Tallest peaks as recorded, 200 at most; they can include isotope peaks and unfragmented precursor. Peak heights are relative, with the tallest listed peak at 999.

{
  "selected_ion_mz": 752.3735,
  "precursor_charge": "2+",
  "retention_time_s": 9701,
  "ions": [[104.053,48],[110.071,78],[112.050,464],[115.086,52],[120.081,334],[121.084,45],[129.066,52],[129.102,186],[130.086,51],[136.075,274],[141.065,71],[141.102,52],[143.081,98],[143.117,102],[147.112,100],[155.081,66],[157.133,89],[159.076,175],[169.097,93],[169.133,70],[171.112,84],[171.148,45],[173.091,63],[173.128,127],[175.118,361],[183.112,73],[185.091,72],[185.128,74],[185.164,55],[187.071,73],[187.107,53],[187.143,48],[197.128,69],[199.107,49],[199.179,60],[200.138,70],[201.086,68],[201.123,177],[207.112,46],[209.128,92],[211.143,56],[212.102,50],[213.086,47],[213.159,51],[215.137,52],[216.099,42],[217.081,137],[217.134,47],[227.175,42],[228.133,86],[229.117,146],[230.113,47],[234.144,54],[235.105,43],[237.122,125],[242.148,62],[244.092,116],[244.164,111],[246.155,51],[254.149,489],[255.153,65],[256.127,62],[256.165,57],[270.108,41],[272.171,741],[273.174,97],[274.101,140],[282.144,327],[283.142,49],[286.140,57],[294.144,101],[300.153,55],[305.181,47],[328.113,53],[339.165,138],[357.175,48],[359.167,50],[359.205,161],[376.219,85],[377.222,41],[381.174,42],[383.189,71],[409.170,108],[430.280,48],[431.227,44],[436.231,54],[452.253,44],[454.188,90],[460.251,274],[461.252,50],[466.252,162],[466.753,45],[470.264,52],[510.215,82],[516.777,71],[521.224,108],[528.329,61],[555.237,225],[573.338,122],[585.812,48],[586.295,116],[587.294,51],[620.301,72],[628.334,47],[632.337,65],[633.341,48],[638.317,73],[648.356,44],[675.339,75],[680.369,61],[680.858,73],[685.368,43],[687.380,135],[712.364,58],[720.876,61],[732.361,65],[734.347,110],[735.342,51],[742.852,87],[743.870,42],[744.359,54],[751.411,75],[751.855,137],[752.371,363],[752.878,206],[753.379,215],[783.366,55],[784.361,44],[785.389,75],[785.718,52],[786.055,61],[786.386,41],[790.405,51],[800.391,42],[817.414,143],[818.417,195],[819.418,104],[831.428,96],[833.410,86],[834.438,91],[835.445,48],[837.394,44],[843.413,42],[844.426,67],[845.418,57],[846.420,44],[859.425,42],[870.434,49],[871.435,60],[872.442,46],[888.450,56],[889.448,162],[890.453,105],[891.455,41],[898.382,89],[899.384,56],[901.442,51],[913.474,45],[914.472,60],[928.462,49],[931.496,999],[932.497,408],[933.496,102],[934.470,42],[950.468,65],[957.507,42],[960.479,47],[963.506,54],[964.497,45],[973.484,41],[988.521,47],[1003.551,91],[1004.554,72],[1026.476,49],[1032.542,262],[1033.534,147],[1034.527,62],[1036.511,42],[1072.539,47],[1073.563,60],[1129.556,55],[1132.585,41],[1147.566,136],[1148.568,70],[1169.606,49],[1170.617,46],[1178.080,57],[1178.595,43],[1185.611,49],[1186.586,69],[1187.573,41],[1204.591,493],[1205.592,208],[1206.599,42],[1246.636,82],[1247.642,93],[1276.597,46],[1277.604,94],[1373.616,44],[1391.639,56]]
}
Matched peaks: 175.12 (y1 +R); 272.17 (y2 +P); 359.21 (y3 +S); 460.25 (y4 +T); 573.34 (y5 +I); 687.38 (y6 +N); 834.44 (y7 +F); 931.50 (y8 +P); 466.25 (y8 2+); 1032.54 (y9 +T); 516.78 (y9 2+); 1147.57 (y10 +D); 1204.59 (y11 +G); 300.15 (b2 +E(+57.02)L); 357.18 (b3 +G); 817.41 (y7-NH3); 913.47 (y8-H2O); 914.47 (y8-NH3); 1129.56 (y10-H2O); 1186.59 (y11-H2O); 1187.57 (y11-NH3); 282.14 (b2-H2O); 339.17 (b3-H2O); 454.19 (b4-H2O); 555.24 (b5-H2O); 1026.48 (b9-H2O); 159.08 (a1); 743.87 (prec-NH3 2+); 752.37 (prec 2+); 143.12 (internal-LG-CO); 171.11 (internal-LG); 185.09 (internal-SP); 187.14 (internal-IT-CO); 197.13 (internal-IT-H2O); 199.11 (internal-TP); 200.14 (internal-NI-CO); 215.14 (internal-IT); 217.08 (internal-DT); 228.13 (internal-NI); 274.10 (internal-GDT); 286.14 (internal-LGD); 359.17 (internal-PFN); 120.08 (imm F); 121.08 (imm F isotope); 273.17 (y2 isotope); 461.25 (y4 isotope); 466.75 (y8 2+ isotope); 752.88 (prec 2+ isotope); 753.38 (prec 2+ 2nd isotope); 835.45 (y7 isotope); 932.50 (y8 isotope); 933.50 (y8 2nd isotope); 1148.57 (y10 isotope); 1205.59 (y11 isotope); 1206.60 (y11 2nd isotope)
Call: E(+57.02)LGDTPFNITSPR
Estimated confidence: 0.45
Other contenders: (+57.02)-ELGDTPFNITSPR (0.35); another sequence or form (0.20)
The fragments leave the site open.
Neutral mass: 1502.732 Da

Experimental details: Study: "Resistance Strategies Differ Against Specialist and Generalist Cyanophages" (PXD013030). Sample details: organism: Synechococcus; treatment: cyanophage infection. Protease for the digest: trypsin. MS/MS on Q Exactive, fragmentation by HCD.